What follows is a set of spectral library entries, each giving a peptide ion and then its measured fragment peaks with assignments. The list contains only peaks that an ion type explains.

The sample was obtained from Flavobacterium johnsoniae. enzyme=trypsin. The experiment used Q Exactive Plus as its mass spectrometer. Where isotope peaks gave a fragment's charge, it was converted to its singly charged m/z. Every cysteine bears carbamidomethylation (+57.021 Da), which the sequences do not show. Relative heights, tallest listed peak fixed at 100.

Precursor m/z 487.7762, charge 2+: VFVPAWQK
70.066 30 immonium P
72.081 92 immonium V
84.045 10 immonium Q-NH3
84.081 20 immonium K-NH3
101.071 10 immonium Q
120.081 64 immonium F
129.102 29 y1-H2O
130.086 8 y1-NH3
147.112 18 y1
159.091 4 immonium W
169.097 4 internal PA
219.149 76 a2
247.144 57 b2
258.145 5 y2-NH3
275.170 9 y2
355.176 6 internal PAW
461.246 23 y3
483.234 10 internal PAWQ
629.338 100 y5
728.405 20 y6
Posterior probability: 99%

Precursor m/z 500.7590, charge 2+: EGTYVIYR
72.081 30 immonium V
74.060 17 immonium T
84.045 18 immonium E-H2O
86.097 45 immonium L/I
136.075 100 immonium Y
169.060 18 b2-H2O
175.119 36 y1
187.071 6 b2
237.122 13 internal TY-CO
265.118 6 internal TY
338.182 26 y2
451.269 76 y3
550.334 87 y4
713.396 33 y5
Posterior probability: 99%

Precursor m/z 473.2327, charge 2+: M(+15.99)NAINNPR
70.066 12 immonium P
86.097 21 immonium L/I
87.056 36 immonium N
175.119 6 y1
198.088 11 b2-CH4SO
245.058 8 b2-NH3
255.145 6 y2-NH3
262.084 36 b2
269.123 5 b3-CH4SO
272.171 30 y2
316.094 5 b3-NH3
333.124 35 b3
369.183 6 y3-NH3
386.215 13 y3
441.232 6 precursor-CH4SO 2+
464.719 14 precursor-NH3 2+
483.229 11 y4-NH3
500.256 100 y4
613.340 95 y5
684.377 57 y6
798.419 16 y7
Posterior probability: 99%

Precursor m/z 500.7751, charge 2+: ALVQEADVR
72.081 78 immonium V
84.045 13 immonium E-H2O
86.097 66 immonium L/I
88.040 3 immonium D
101.071 8 immonium Q
157.133 76 a2
158.092 2 y1-NH3
175.119 19 y1
185.128 96 b2
185.164 10 internal LV-CO
200.139 5 internal VQ-CO
213.159 3 internal LV
228.134 20 internal VQ
258.107 5 internal QE
274.187 100 y2
284.196 4 b3
460.251 21 y4
589.293 59 y5
699.339 23 y6-H2O
700.326 29 y6-NH3
717.352 88 y6
816.421 66 y7
Posterior probability: 99%